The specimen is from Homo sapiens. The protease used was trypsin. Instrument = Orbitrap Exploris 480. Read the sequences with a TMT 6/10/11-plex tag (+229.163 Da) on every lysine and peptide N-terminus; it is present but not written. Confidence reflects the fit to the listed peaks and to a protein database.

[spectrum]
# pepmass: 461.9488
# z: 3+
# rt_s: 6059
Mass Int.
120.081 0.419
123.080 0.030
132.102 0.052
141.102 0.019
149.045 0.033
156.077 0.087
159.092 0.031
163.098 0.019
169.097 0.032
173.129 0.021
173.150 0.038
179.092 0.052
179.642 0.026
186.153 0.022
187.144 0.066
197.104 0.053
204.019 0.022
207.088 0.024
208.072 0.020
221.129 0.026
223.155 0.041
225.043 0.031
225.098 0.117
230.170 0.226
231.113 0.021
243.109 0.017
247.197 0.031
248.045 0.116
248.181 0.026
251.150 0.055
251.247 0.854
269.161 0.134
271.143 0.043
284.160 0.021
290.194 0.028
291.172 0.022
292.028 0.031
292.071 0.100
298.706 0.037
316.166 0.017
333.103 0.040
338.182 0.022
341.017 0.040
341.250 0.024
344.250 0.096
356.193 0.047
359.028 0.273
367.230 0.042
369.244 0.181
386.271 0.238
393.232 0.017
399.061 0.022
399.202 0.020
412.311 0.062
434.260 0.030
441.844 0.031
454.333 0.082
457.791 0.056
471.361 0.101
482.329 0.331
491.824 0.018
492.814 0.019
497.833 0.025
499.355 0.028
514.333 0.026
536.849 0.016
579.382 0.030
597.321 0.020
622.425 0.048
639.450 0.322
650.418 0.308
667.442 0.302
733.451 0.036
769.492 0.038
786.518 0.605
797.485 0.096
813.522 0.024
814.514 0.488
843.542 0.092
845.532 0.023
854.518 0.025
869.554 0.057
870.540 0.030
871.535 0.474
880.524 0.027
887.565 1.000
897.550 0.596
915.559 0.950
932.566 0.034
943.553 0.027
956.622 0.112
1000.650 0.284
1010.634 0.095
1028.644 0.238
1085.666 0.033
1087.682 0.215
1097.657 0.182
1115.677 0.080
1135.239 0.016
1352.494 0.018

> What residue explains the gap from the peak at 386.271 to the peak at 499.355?
A difference of 113.084 is observed; it matches leucine or isoleucine (L/I), residue mass 113.084.

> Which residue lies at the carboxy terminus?
Leucine or isoleucine, written L/I.

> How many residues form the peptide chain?
10 amino acid residues.

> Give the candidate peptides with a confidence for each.
RLPAFTLSHL
P(correct): 99%

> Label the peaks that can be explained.
imm. F (120.081); y(1) (132.102); PA-CO internal (141.102); PA internal (169.097); SH-CO internal (197.104); SH-H2O internal (207.088); SH internal (225.098); tag ion (230.170); y(2)-H2O (251.150); y(2) (269.161); b(3)-NH3++ (290.194); b(3)++ (298.706); PAF internal (316.166); y(3)-H2O (338.182); y(3) (356.193); b(1) (386.271); a(2) (471.361); b(2)-NH3 (482.329); b(2) (499.355); b(3)-NH3 (579.382); a(4) (639.450); b(4)-NH3 (650.418); b(4) (667.442); a(5) (786.518); b(5)-NH3 (797.485); b(5) (814.514); a(6) (887.565); b(6)-H2O (897.550); b(6) (915.559); a(7) (1000.650); b(7)-H2O (1010.634); b(7) (1028.644); a(8) (1087.682); b(8)-H2O (1097.657); b(8) (1115.677)

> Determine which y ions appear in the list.
y1, y2 and y3.